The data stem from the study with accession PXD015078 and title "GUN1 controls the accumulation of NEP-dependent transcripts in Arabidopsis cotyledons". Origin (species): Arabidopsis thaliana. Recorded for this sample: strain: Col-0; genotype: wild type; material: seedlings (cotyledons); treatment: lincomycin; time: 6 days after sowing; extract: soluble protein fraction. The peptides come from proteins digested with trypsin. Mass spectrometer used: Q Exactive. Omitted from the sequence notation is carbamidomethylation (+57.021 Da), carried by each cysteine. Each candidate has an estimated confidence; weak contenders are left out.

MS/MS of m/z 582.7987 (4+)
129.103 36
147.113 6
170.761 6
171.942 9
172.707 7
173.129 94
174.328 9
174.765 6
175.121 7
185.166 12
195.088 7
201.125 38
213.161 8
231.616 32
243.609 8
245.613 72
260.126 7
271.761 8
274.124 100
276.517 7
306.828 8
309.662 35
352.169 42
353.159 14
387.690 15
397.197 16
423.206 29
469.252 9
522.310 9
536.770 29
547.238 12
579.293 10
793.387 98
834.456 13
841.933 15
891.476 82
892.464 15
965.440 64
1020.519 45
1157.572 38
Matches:
1) HGTGHGVGAALNVHEGPQSISFR | 99%
Modified residues: none; Precursor mass error: +5.9 ppm; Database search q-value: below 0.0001; Observed mass: 2327.166 Da; Stretches of unproven order: H1-G2, T3-G4, L11-N12, P17-S19, I20-F22
What each peak is: y1 = 175.121 | y4 = 522.310 | y7 = 834.456 | y8 = 891.476 | y9 = 1020.519 | y10 = 1157.572 | y10(2+) = 579.293 | y16(2+) = 841.933 | b2 = 195.088 | b4 = 353.159 | b5(2+) = 245.613 | b6 = 547.238 | b6(2+) = 274.124 | b8(2+) = 352.169 | b9(2+) = 387.690 | b10(2+) = 423.206 | b12(2+) = 536.770 | internal-SI-CO = 173.129 | internal-SI = 201.125